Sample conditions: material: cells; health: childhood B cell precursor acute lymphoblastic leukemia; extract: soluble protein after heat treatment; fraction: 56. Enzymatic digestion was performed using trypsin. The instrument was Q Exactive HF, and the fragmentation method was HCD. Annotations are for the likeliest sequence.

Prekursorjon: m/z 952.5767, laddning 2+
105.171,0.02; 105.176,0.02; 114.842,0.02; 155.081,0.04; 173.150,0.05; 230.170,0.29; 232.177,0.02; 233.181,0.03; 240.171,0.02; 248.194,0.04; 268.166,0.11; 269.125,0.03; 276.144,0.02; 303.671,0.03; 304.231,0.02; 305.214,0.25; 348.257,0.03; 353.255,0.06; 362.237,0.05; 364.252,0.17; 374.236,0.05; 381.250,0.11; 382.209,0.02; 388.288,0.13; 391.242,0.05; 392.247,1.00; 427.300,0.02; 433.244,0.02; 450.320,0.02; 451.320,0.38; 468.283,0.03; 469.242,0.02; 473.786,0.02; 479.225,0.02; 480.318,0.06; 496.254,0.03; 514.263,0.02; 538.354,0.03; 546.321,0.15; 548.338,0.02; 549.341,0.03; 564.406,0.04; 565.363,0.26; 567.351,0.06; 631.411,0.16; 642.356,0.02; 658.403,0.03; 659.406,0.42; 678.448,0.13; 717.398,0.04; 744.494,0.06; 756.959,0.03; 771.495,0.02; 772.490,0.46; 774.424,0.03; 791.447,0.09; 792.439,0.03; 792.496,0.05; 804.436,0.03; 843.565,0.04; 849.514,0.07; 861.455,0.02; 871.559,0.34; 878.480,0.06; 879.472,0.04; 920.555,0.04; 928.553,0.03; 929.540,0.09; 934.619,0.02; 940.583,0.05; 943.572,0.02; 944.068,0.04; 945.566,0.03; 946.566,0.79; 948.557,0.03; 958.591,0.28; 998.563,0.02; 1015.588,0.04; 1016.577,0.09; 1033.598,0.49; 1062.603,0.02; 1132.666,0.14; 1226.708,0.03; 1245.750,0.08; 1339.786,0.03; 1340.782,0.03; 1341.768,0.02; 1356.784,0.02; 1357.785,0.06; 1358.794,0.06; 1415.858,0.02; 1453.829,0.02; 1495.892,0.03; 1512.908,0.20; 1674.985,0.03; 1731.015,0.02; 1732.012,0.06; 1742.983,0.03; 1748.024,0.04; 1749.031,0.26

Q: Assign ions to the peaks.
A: 451.32 [y1+ +K[+304.2071]]; 565.36 [y2+ +N]; 678.45 [y3+ +L]; 792.50 [y4+ +N]; 849.51 [y5+ +G]; 946.57 [y6+ +P]; 473.79 [y6++]; 1033.60 [y7+ +S]; 1132.67 [y8+ +V]; 1245.75 [y9+ +L]; 1415.86 [y11+ +GL]; 1512.91 [y12+ +P]; 756.96 [y12++]; 392.25 [b1+ +[+304.2071]-S]; 546.32 [b3+ +PG]; 659.41 [b4+ +L]; 772.49 [b5+ +L]; 871.56 [b6+ +V]; 958.59 [b7+ +S]; 1226.71 [b10+ +PGN]; 1339.79 [b11+ +L]; 1453.83 [b12+ +N]; 548.34 [y2-NH3+]; 929.54 [y6-NH3+]; 1015.59 [y7-H2O+]; 1016.58 [y7-NH3+]; 1495.89 [y12-NH3+]; 940.58 [b7-H2O+]; 364.25 [a1+]; 631.41 [a4+]; 744.49 [a5+]; 843.57 [a6+]; 943.57 [p-H2O++]; 944.07 [p-NH3++]; 155.08 [PG internal]; 268.17 [PGL internal]; 269.13 [PGN internal]; 381.25 [PGLL internal]; 382.21 [PGNL internal]; 480.32 [PGLLV internal]; 496.25 [PGNLN internal]; 567.35 [PGLLVS internal]; 305.21 [tag ion]; 1340.78 [b11+ M+1]

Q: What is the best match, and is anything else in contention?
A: [+304.2071]-SPGLLVSPGNLNK[+304.2071]
Conf.: very strong